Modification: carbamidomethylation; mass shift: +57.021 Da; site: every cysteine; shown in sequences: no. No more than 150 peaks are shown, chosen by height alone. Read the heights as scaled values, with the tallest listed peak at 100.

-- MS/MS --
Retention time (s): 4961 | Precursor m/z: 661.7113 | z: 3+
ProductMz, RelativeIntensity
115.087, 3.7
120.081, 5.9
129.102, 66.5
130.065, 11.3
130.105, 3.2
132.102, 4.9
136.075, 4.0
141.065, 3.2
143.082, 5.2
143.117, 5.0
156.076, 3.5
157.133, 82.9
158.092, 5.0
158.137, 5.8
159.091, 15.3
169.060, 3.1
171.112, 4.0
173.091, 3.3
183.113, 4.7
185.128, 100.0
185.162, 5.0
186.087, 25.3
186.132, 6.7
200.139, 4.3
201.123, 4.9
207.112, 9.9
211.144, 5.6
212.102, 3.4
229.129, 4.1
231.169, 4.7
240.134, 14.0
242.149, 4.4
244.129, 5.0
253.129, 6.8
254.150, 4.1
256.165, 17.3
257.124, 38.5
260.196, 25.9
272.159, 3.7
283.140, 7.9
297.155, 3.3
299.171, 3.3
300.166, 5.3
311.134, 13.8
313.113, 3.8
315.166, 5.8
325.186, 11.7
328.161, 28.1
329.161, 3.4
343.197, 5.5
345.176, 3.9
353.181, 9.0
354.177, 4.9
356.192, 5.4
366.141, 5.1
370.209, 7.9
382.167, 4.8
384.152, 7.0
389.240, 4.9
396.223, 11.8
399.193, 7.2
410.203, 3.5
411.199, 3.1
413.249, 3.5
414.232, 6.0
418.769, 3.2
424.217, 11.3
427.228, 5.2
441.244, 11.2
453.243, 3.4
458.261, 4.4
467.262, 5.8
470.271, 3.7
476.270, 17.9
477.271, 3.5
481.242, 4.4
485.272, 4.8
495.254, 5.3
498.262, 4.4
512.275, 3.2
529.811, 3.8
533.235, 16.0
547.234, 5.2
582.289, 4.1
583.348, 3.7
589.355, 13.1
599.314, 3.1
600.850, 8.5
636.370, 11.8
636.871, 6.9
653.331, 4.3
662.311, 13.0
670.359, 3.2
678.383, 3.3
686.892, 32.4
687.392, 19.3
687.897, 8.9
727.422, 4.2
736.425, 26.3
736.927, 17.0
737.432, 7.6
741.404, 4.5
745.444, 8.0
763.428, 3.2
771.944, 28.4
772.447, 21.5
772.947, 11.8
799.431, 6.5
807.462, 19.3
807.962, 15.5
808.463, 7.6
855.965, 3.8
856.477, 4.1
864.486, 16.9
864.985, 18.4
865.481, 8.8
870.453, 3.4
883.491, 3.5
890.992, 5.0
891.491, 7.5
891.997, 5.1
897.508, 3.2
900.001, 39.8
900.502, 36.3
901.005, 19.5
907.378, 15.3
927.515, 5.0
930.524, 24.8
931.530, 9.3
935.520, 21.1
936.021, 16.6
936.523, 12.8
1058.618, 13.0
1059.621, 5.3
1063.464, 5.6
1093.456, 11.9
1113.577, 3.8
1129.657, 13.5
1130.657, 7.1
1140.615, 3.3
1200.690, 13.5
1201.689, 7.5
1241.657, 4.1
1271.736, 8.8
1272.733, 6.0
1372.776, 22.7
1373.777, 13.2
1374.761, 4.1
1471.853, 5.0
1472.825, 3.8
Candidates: {"LAANAAVTAAAKGQGVLSEKL": "firm"}
Calculated mass: 1982.1160 Da; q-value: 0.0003; Protein: Isoform 2 of Receptor expression-enhancing protein 2 (REEP2, Q9BRK0-2); Species: Homo sapiens; Neutral mass: 1982.112 Da
Interpreted peaks: 115.087: internal AA-CO, 132.102: y1, 143.082: internal AA, 143.117: internal AV-CO, 157.133: a2, 158.092: internal AN-CO, 158.137: a2 iso1, 171.112: internal AV, 173.091: internal TA, 183.113: internal VT-H2O, 185.128: b2, 186.087: internal AN, 186.132: b2 iso1, 200.139: internal AK, 201.123: internal VT, 242.149: internal AAV, 244.129: internal TAA, 254.150: internal AVT-H2O, 256.165: b3, 257.124: internal AAN, 260.196: y2, 272.159: internal AVT, 315.166: internal TAAA, 328.161: internal AANA, 329.161: internal AANA iso1, 343.197: internal AAVT, 345.176: internal SEK, 353.181: b4-NH3, 356.192: internal NAAV, 370.209: b4, 389.240: y3, 413.249: a5, 424.217: b5-NH3, 441.244: b5, 458.261: y4-H2O, 476.270: y4, 477.271: y4 iso1, 495.254: b6-NH3, 529.811: y10++, 589.355: y5, 600.850: y12++, 636.370: y13++, 636.871: y13++ iso1, 678.383: y14-NH3++, 686.892: y14++, 687.392: y14++ iso1, 687.897: y14++ iso2, 736.425: y15++, 736.927: y15++ iso1, 737.432: y15++ iso2, 745.444: y7, 763.428: y16-NH3++, 771.944: y16++, 772.447: y16++ iso1, 772.947: y16++ iso2, 807.462: y17++, 807.962: y17++ iso1, 808.463: y17++ iso2, 855.965: y18-NH3++, 864.486: y18++, 864.985: y18++ iso1, 865.481: y18++ iso2, 890.992: y19-H2O++, 891.491: y19-NH3++, 891.997: y19-NH3++ iso1, 900.001: y19++, 900.502: y19++ iso1, 901.005: y19++ iso2, 930.524: y9, 931.530: y9 iso1, 935.520: y20++, 936.021: y20++ iso1, 936.523: y20++ iso2, 1058.618: y10, 1059.621: y10 iso1, 1129.657: y11, 1130.657: y11 iso1, 1200.690: y12, 1201.689: y12 iso1, 1271.736: y13, 1272.733: y13 iso1, 1372.776: y14, 1373.777: y14 iso1, 1471.853: y15

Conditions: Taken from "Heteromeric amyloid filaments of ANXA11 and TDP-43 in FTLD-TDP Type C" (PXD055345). This sample is of Homo sapiens origin. enzyme=chymotrypsin. These are HCD spectra acquired on Q Exactive Plus.